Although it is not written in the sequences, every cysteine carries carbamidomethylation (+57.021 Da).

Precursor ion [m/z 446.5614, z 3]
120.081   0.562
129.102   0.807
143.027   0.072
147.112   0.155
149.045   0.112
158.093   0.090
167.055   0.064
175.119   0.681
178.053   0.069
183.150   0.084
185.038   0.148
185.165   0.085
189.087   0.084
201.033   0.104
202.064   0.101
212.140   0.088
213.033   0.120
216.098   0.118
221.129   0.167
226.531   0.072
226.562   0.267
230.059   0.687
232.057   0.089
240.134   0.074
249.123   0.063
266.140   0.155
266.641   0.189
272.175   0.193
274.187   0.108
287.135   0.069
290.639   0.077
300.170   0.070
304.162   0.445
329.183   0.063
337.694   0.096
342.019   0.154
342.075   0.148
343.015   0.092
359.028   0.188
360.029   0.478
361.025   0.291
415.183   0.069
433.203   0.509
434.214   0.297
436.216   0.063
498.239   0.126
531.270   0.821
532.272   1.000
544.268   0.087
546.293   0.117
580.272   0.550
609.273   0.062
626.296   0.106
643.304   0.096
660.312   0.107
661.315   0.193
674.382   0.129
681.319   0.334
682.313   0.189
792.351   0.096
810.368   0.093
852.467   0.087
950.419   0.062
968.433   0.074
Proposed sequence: IKQSAETFEER
Estimated probability: 99%
Precursor neutral mass: 1336.662 Da | Residues the ladder does not order: I1-Q3, S4-A5
Fragment ions:
120.081   0.562 immonium F
129.102   0.807 unassigned
143.027   0.072 unassigned
147.112   0.155 unassigned
149.045   0.112 unassigned
158.093   0.090 y(1)-17
167.055   0.064 unassigned
175.119   0.681 y(1)
178.053   0.069 unassigned
183.150   0.084 unassigned
185.038   0.148 unassigned
185.165   0.085 unassigned
189.087   0.084 unassigned
201.033   0.104 unassigned
202.064   0.101 unassigned
212.140   0.088 unassigned
213.033   0.120 unassigned
216.098   0.118 unassigned
221.129   0.167 unassigned
226.531   0.072 unassigned
226.562   0.267 unassigned
230.059   0.687 unassigned
232.057   0.089 unassigned
240.134   0.074 unassigned
249.123   0.063 unassigned
266.140   0.155 unassigned
266.641   0.189 unassigned
272.175   0.193 unassigned
274.187   0.108 unassigned
287.135   0.069 y(2)-17
290.639   0.077 y(4)(2+)
300.170   0.070 unassigned
304.162   0.445 y(2)
329.183   0.063 b(6)(2+)
337.694   0.096 unassigned
342.019   0.154 unassigned
342.075   0.148 unassigned
343.015   0.092 unassigned
359.028   0.188 unassigned
360.029   0.478 unassigned
361.025   0.291 unassigned
415.183   0.069 unassigned
433.203   0.509 y(3)
434.214   0.297 unassigned
436.216   0.063 unassigned
498.239   0.126 unassigned
531.270   0.821 unassigned
532.272   1.000 unassigned
544.268   0.087 unassigned
546.293   0.117 unassigned
580.272   0.550 y(4)
609.273   0.062 unassigned
626.296   0.106 unassigned
643.304   0.096 unassigned
660.312   0.107 unassigned
661.315   0.193 unassigned
674.382   0.129 unassigned
681.319   0.334 y(5)
682.313   0.189 unassigned
792.351   0.096 y(6)-18
810.368   0.093 y(6)
852.467   0.087 unassigned
950.419   0.062 y(8)-18
968.433   0.074 y(8)

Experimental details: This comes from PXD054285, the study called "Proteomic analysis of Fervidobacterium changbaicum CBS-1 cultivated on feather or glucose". Taxonomy: Fervidobacterium changbaicum. Sample details: strain: CBS-1; genome: CP026721. Peptides were produced with trypsin as the protease. The data come from Orbitrap Exploris 480.